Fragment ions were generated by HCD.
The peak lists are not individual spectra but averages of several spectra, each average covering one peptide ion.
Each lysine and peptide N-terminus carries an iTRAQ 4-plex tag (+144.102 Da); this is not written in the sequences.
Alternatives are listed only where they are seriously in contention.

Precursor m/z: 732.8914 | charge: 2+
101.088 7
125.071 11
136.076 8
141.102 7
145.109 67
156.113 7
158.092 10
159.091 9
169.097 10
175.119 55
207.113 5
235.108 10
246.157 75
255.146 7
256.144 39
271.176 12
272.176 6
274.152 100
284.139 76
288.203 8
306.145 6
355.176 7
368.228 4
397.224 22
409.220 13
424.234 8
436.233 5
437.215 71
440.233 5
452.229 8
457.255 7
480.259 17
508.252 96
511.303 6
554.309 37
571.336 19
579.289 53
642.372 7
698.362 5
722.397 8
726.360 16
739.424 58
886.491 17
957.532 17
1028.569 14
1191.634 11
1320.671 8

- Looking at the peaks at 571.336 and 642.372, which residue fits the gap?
  Gap: 71.036 | Match: alanine (A) | Residue mass: 71.037

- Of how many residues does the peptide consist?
  The peptide is 11 residues long.

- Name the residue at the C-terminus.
  R, that is, arginine.

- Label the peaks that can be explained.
  274.15 [b1], 508.25 [b3], 284.14 [int. PW], 246.16 [a1], 437.22 [b2], 145.11 [cleaved tag], 739.42 [y6], 175.12 [y1], 579.29 [b4], 256.14 [int. PW-CO], 554.31 [y4-NH3], 397.22 [int. PWL], 571.34 [y4], 886.49 [y7], 957.53 [y8], 480.26 [a3], 726.36 [b5], 1028.57 [y9], 409.22 [a2], 271.18 [y2-NH3], 1191.63 [y10], 235.11 [int. YA], 169.10 [int. PA], 158.09 [y1-NH3], 159.09 [imm(W)], 722.40 [y6-NH3], 452.23 [int. PAPW], 288.20 [y2], 136.08 [imm(Y)], 457.26 [y3-NH3], 141.10 [int. PA-CO], 642.37 [y5], 355.18 [int. APW], 306.15 [int. YAA], 698.36 [a5], 207.11 [int. YA-CO]

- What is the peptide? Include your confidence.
  EYAAFPAPWLR 0.99

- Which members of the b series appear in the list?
  b1, b2, b3, b4 and b5.

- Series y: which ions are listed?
  y1, y2, y4, y5, y6, y7, y8, y9 and y10.

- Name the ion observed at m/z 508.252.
  Identity of m/z 508.252: b3 - the first 3 residues (EYA), charge 1+.